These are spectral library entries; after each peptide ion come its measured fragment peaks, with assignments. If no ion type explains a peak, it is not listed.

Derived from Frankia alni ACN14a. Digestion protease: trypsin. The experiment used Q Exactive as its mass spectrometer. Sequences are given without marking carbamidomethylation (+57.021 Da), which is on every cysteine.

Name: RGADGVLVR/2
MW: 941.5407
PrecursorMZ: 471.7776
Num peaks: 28
72.082 254 imm V
86.097 185 imm L/I
112.087 97 imm R-NH3
129.113 15 a1
157.109 128 y1-H2O
158.093 147 y1-NH3
175.119 999 y1
197.103 14 b2-NH3
213.161 27 int. VL
257.161 130 y2-NH3
274.188 25 y2
285.166 18 b3
370.246 47 y3-NH3
383.167 78 b4-NH3
400.194 494 b4
457.215 21 b5
462.774 80 parent-H2O++
463.265 815 parent-NH3++
528.289 58 a6
539.261 47 b6-NH3
543.361 533 y5
556.285 178 b6
652.343 21 b7-NH3
669.370 321 b7
729.423 44 y7
740.443 149 a8
768.440 128 b8
786.445 119 y8
Probability: 99%

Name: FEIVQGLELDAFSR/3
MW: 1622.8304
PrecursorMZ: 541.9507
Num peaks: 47
120.081 457 imm F
143.118 161 int. GL-CO
158.093 70 y1-NH3
159.077 60 int. DA-CO
171.113 129 int. GL
175.119 238 y1
185.165 95 int. IV-CO
186.088 87 int. QG
187.072 53 int. DA
201.124 78 int. LD-CO
213.159 61 int. IV
215.139 142 int. EI-CO
225.123 84 int. EI-H2O
228.134 98 int. VQ
229.118 123 int. LD
243.134 107 int. EI
245.124 116 y2-NH3
249.123 218 a2
262.151 198 y2
277.118 545 b2
282.144 40 int. GLE-H2O
285.156 69 int. VQG
299.172 46 int. QGL
300.155 82 int. GLE
334.140 71 int. DAF
341.220 48 int. IVQ
390.202 294 b3
392.193 85 y3-NH3
409.219 354 y3
428.215 62 int. QGLE
447.224 75 int. LDAF
461.277 48 a4
480.257 886 y4
489.272 87 b4
577.271 46 y5-H2O
578.259 42 y5-NH3
595.283 999 y5
646.359 63 a6
656.335 53 b6-H2O
657.326 55 b6-NH3
674.350 223 b6
690.357 41 y6-H2O
708.367 606 y6
787.434 42 b7
819.400 175 y7-H2O
837.411 527 y7
1007.516 93 y9
Probability: 99%

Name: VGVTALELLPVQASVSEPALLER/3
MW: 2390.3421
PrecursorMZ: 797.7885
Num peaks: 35
169.098 37 int. PA
169.134 107 int. PV-CO
175.119 131 y1
197.129 94 int. PV
200.103 42 int. QA
243.134 45 int. LE
282.181 38 int. PAL
325.187 354 int. PVQ
329.182 55 int. GVTA
349.713 65 y6++
356.218 44 int. LEL
357.215 36 b4
396.224 81 int. PVQA
417.244 47 y3
428.253 60 b5
483.255 37 int. PVQAS
530.332 44 y4
541.335 89 b6
652.365 42 b7-H2O
670.377 113 b7
681.398 46 y6-NH3
698.420 869 y6
765.453 62 b8-H2O
783.462 263 b8
827.463 200 y7
878.541 80 b9-H2O
896.547 339 b9
914.494 999 y8
1013.566 217 y9
1092.668 55 b11
1100.595 285 y10
1171.634 227 y11
1282.668 35 y12-NH3
1299.688 65 y12
1495.816 58 y14
Probability: 99%

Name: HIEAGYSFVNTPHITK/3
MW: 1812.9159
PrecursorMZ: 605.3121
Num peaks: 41
129.102 118 y1-H2O
130.087 104 y1-NH3
136.076 464 imm Y
147.113 134 y1
214.119 94 int. VN
216.098 74 int. NT
223.155 576 a2
235.120 518 int. PH
248.161 253 y2
251.150 558 b2
298.182 72 y5++
336.164 44 b6++
339.699 83 y6-H2O++
348.204 176 int. PHI
361.245 183 y3
362.182 161 b3-H2O
370.672 247 b7-H2O++
379.678 106 b7++
380.193 191 b3
444.207 74 b8-H2O++
449.250 117 int. TPHI
450.208 149 int. NTPH
451.227 176 b4
498.302 216 y4
508.252 494 b5
595.357 999 y5
643.320 157 a6
671.315 482 b6
696.411 187 y6
730.353 91 a7
740.336 769 b7-H2O
758.347 699 b7
810.447 819 y7
877.423 135 a8
887.408 369 b8-H2O
892.491 115 y8-NH3
905.414 428 b8
909.515 380 y8
1004.490 139 b9
1056.580 114 y9
1143.624 74 y10
Probability: 99%